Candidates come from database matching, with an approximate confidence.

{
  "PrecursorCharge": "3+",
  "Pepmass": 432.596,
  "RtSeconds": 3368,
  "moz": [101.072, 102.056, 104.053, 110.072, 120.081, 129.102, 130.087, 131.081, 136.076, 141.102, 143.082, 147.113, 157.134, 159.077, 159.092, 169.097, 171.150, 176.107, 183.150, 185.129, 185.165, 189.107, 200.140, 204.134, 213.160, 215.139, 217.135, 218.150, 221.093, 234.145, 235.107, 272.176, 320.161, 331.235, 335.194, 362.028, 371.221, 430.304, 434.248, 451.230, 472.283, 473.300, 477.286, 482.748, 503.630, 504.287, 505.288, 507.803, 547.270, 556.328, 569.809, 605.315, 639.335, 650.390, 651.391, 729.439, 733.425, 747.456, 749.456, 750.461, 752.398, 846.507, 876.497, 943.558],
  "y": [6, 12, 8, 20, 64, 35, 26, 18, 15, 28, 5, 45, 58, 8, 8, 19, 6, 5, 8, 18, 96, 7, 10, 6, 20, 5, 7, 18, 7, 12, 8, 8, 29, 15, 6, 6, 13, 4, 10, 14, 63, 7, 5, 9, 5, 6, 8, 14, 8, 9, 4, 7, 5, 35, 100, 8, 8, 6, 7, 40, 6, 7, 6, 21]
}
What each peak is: 147.113 is y1 +K | 234.145 is y2 +S | 733.425 is y6 | 846.507 is y7 +I | 943.558 is y8 +P | 472.283 is y8++ | 507.803 is y9++ +A | 556.328 is y10++ +P | 371.221 is y10+++ | 185.129 is b2 +AL | 129.102 is y1-H2O | 130.087 is y1-NH3 | 157.134 is a2 | 102.056 is imm E
Peptide call: ALPAPIERTISK (0.99)
Modifications: none; Formula: C58H102N16O17; Cleavages seen: 7 of 11; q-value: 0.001; Residues the ladder does not order: A1-L2, E7-I10

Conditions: The analysed material came from Mus musculus. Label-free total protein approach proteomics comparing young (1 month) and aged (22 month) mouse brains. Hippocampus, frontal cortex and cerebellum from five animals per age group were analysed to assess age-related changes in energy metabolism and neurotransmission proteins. The sample: strain: C57BL/10J; extract: SDS lysate, MED FASP LysC and trypsin digest. Proteins were digested with trypsin. Fragmentation: HCD; instrument: Q Exactive HF.